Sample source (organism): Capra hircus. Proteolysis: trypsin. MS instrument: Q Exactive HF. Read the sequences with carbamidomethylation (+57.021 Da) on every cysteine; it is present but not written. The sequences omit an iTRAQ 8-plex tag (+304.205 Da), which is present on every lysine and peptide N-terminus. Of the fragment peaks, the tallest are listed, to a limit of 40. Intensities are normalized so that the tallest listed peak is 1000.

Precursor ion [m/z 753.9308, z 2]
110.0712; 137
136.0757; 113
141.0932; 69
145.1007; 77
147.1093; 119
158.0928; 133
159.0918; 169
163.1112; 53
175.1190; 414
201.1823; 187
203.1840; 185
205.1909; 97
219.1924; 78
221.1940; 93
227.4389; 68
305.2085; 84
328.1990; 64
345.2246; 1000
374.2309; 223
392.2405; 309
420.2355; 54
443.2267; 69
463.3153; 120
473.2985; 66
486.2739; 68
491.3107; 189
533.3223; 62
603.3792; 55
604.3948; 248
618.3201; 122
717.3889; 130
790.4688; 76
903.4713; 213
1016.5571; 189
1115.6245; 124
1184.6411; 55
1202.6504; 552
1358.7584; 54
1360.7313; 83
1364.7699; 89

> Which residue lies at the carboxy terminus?
Arginine, R.

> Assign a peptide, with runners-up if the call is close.
SVLWVSADGLR 99%

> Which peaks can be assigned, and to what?
175.1190 y1
345.2246 y3
618.3201 y6
717.3889 y7
903.4713 y8
1016.5571 y9
1115.6245 y10
392.2405 b1
491.3107 b2
604.3948 b3
790.4688 b4
158.0928 y1-NH3
328.1990 y3-NH3
443.2267 y4-NH3
473.2985 b2-H2O
463.3153 a2
486.2739 LWVS internal
159.0918 imm W